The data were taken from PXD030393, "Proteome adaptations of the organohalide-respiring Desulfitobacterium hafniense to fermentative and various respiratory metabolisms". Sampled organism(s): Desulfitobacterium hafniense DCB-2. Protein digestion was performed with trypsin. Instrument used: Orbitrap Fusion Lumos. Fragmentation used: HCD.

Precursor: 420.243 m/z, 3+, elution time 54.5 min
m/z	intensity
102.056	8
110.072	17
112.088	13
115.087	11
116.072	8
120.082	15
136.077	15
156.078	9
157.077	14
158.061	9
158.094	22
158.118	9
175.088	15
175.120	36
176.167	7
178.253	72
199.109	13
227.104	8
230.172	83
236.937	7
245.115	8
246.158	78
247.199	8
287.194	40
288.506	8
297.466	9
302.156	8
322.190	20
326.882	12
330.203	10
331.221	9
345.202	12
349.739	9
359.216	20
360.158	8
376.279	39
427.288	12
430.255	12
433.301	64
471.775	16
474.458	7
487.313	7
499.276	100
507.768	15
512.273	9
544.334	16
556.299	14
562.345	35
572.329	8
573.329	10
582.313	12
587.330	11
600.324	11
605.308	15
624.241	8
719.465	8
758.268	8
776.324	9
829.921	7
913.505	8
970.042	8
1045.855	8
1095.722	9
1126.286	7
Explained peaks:
* 102.06 = E immonium
* 230.17 = whole tag
* 287.19 = b1
* 330.20 = y4^2+
* 376.28 = y1
* 433.30 = y2
* 499.28 = b3
* 544.33 = y3-18
* 562.35 = y3
* 572.33 = a4
* 582.31 = b4-18
* 600.32 = b4
Shortlist: {"[TMT6plex]-GPDTPEGK[TMT6plex]": "very strong"}
Modifications: a TMT 6/10/11-plex tag on the N-terminus and a TMT 6/10/11-plex tag on K8 | Calculated mass: 1257.6971 Da | Share of listed intensity explained: 37% | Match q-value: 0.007 | Protein: Formate dehydrogenase, alpha subunit (Dhaf_4271, B8FUK6) | Protein's organism: Desulfitobacterium hafniense | Order not shown by the fragments: P2-D3